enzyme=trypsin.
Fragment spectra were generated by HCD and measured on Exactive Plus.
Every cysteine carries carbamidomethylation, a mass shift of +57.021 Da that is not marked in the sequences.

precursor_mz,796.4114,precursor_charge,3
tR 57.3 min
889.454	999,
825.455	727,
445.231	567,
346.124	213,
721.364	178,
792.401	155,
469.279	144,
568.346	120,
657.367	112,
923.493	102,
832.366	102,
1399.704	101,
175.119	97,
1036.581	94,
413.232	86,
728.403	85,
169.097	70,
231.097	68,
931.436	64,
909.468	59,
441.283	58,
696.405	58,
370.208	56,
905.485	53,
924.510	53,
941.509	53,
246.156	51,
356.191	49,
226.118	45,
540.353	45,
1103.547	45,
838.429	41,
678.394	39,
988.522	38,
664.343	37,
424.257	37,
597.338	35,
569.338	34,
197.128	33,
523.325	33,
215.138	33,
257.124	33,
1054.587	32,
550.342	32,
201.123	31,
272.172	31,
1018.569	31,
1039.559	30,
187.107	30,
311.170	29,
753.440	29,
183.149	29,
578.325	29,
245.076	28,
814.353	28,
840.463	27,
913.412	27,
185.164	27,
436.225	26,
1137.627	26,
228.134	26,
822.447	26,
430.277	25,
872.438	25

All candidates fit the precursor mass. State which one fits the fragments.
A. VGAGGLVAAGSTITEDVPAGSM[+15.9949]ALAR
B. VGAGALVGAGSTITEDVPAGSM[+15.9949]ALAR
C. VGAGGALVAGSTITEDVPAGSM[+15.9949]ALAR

Option: B; peptide: VGAGALVGAGSTITEDVPAGSM[+15.9949]ALAR.

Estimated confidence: 0.99
Annotation:
169.097	internal PA
175.119	y1+
197.128	internal VP
215.138	internal TI
226.118	internal PAG
228.134	b3+
231.097	internal TE
245.076	internal ED
246.156	y2+
257.124	internal GAGA
346.124	internal TED
356.191	b5+
413.232	y9-CH4SO++
430.277	y4+
436.225	y9-H2O++
441.283	a6+
445.231	y9++
469.279	b6+
540.353	a7+
568.346	b7+
657.367	y7-CH4SO+
664.343	y6+
678.394	b9-H2O+
696.405	b9+
721.364	y7+
728.403	y8-CH4SO+
792.401	y8+
822.447	b11-H2O+
825.455	y9-CH4SO+
840.463	b11+
889.454	y9+
923.493	b12-H2O+
941.509	b12+
988.522	y10+
1036.581	b13-H2O+
1054.587	b13+
1103.547	y11+
1137.627	b14-H2O+
1399.704	b16+